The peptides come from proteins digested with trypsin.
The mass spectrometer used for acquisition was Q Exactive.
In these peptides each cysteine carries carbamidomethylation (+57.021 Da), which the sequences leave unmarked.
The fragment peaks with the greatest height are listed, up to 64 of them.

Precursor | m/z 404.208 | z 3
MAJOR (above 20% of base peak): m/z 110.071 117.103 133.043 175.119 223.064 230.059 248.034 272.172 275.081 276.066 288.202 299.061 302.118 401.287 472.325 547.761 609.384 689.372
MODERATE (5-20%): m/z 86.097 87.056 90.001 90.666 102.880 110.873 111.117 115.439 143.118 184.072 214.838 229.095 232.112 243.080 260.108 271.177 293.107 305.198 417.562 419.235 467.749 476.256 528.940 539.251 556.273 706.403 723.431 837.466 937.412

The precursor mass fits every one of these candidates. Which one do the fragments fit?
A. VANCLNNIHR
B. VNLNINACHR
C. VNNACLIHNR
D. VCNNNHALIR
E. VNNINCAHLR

(D)

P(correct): 99%
Interpreted peaks:
- 175.119: y(1)
- 288.202: y(2)
- 401.287: y(3)
- 472.325: y(4)
- 609.384: y(5)
- 305.198: y(5)++
- 723.431: y(6)
- 837.466: y(7)
- 419.235: y(7)++
- 476.256: y(8)++
- 556.273: y(9)++
- 260.108: b(2)
- 271.177: y(2)-NH3
- 706.403: y(6)-NH3
- 467.749: y(8)-NH3++
- 547.761: y(9)-NH3++
- 232.112: a(2)
- 229.095: NN internal
- 275.081: CN internal
- 86.097: imm(L/I)
- 87.056: imm(N)
- 110.071: imm(H)
- 133.043: imm(C(cam))